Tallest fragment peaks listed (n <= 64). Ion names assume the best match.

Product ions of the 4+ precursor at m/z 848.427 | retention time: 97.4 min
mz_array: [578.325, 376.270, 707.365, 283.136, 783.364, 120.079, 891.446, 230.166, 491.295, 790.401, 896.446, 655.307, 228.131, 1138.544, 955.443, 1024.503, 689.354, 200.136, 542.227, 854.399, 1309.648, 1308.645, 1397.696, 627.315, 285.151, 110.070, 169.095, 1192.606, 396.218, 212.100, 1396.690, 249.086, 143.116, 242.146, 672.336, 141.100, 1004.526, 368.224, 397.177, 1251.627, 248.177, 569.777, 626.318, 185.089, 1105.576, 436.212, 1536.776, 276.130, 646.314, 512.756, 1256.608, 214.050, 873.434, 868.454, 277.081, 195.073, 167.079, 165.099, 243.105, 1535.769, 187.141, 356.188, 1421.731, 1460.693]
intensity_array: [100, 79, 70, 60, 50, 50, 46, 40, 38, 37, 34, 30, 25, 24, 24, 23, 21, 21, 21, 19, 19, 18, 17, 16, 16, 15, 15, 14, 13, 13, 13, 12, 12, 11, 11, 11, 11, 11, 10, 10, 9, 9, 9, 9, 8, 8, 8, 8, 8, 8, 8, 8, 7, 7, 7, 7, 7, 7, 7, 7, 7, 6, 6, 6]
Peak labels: y1+ +K(+229.16) = 376.270, y2+ +D = 491.295, y3+ +S = 578.325, y4+ +E = 707.365, y5+ +M(+15.99) = 854.399, y6+ +T = 955.443, y9+ +STL = 1256.608, y11+ +GF = 1460.693, b2+ +FQ = 276.130, b4+ +EH = 542.227, b5+ +L = 655.307, b6+ +Q = 783.364, b7+ +L = 896.446, b8+ +Q = 1024.503, b8++ = 512.756, b9+ +N = 1138.544, b9++ = 569.777, b10+ +L = 1251.627, b10++ = 626.318, b11+ +G = 1308.645, b12+ +I = 1421.731, b13+ +N = 1535.769, y4-H2O+ = 689.354, y5-CH4SO+ = 790.401, y6-CH4SO+ = 891.446, y7-CH4SO+ = 1004.526, y8-CH4SO+ = 1105.576, y9-CH4SO+ = 1192.606, y11-CH4SO+ = 1396.690, b11-NH3++ = 646.314, a5+ = 627.315, a7+ = 868.454, internal PA-CO = 141.100, internal PA = 169.095, internal NL-CO = 200.136, internal NP = 212.100, internal NL = 228.131, internal LQ = 242.146, internal QN = 243.105, internal TM(+15.99) = 249.086, internal M(+15.99)E = 277.081, internal NPA = 283.136, internal NLG = 285.151, internal LQN = 356.188, internal INPA = 396.218, internal NPAN = 397.177, imm H = 110.070, imm F = 120.079, intact tag = 230.166, b11+ iso1 = 1309.648, y11-CH4SO+ iso1 = 1397.696, b13+ iso1 = 1536.776
Call: FQEHLQLQNLGINPANIGFSTLTM(+15.99)ESDK(+229.16) (near certain, 99%)
Modifications: oxidation on M24 and a TMT 6/10/11-plex tag on K28 | Calculated mass: 3389.7128 Da | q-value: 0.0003 | Observed mass: 3389.679 Da | Order taken from the database: F1-Q2, E3-H4, P14-I17, G18-F19, S20-L22

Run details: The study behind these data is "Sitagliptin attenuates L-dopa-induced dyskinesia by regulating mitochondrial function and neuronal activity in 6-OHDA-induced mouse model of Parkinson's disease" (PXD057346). Sample: Mus musculus. The sample: run type: fraction series; material: striatum; mixed conditions: vehicle + L-dopa and sitagliptin + L-dopa; fraction: fraction 07. The peptides result from digestion with trypsin. Instrument: Orbitrap Exploris 240; fragmentation: HCD.